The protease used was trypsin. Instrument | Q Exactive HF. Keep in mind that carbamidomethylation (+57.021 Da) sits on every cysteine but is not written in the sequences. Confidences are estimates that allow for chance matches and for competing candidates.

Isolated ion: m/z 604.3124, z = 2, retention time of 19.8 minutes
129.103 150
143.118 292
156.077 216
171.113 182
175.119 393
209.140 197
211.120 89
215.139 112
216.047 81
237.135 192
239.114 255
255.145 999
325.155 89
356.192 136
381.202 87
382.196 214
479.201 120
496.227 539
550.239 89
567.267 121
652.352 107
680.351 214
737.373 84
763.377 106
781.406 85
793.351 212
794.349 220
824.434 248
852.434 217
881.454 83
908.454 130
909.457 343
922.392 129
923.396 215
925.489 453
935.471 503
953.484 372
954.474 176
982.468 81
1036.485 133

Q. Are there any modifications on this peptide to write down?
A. No.

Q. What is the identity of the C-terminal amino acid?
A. V (valine).

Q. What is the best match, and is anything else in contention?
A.
1) RSHDALTATHV, very high

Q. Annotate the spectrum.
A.
| m/z | ion |
|---|---|
| 255.145 | y2 |
| 356.192 | y3 |
| 381.202 | b3 |
| 496.227 | b4 |
| 567.267 | b5 |
| 680.351 | b6 |
| 781.406 | b7 |
| 852.434 | b8 |
| 953.484 | b9 |
| 237.135 | y2-H2O |
| 479.201 | b4-NH3 |
| 550.239 | b5-NH3 |
| 382.196 | b7-H2O 2+ |
| 935.471 | b9-H2O |
| 652.352 | a6 |
| 925.489 | a9 |
| 211.120 | internal-TH-CO |
| 215.139 | internal-LT |
| 239.114 | internal-TH |

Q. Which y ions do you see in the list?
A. y2 and y3.

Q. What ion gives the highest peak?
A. mz=255.145; ion=y2; description=the last 2 residues (HV), charge 1+

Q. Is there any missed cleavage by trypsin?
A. 1 left uncut: after R1.

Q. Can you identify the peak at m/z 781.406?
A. The peak at m/z 781.406 belongs to b7, i.e. the first 7 residues (RSHDALT), charge 1+.